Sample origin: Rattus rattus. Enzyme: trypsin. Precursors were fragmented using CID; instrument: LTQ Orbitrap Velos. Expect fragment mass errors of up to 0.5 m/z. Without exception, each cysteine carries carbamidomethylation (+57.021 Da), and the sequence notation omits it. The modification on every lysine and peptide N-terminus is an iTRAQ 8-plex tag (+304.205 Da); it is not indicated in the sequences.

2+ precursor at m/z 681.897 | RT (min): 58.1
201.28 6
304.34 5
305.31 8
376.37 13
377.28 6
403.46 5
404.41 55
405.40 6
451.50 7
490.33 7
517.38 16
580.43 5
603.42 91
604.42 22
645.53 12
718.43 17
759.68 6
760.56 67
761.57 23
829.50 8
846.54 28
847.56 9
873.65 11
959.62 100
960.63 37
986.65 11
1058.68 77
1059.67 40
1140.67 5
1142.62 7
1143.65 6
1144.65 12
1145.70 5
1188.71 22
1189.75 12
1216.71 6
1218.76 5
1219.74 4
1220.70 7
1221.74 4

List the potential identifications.
VLQDLLSDR [confident, 99%]

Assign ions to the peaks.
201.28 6 n/a
304.34 5 n/a
305.31 8 n/a
376.37 13 a1
377.28 6 y3
403.46 5 n/a
404.41 55 b1
405.40 6 b1 13C
451.50 7 n/a
490.33 7 y4
517.38 16 b2
580.43 5 n/a
603.42 91 y5
604.42 22 y5 13C
645.53 12 b3
718.43 17 y6
759.68 6 n/a
760.56 67 b4
761.57 23 b4 13C
829.50 8 y7-NH3
846.54 28 y7
847.56 9 y7 13C
873.65 11 b5
959.62 100 y8
960.63 37 y8 13C
986.65 11 b6
1058.68 77 n/a
1059.67 40 n/a
1140.67 5 n/a
1142.62 7 n/a
1143.65 6 n/a
1144.65 12 n/a
1145.70 5 n/a
1188.71 22 b8
1189.75 12 b8 13C
1216.71 6 n/a
1218.76 5 n/a
1219.74 4 n/a
1220.70 7 n/a
1221.74 4 n/a

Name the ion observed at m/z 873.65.
The peak at m/z 873.65 comes from b5, that is, the first 5 residues (VLQDL), charge 1+.

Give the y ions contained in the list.
y3, y4, y5, y6, y7 and y8.

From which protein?
Myomegalin (Pde4dip, Q9WUJ3, Rattus norvegicus), residues 626 to 634 (other genes whose proteins hold it: 1).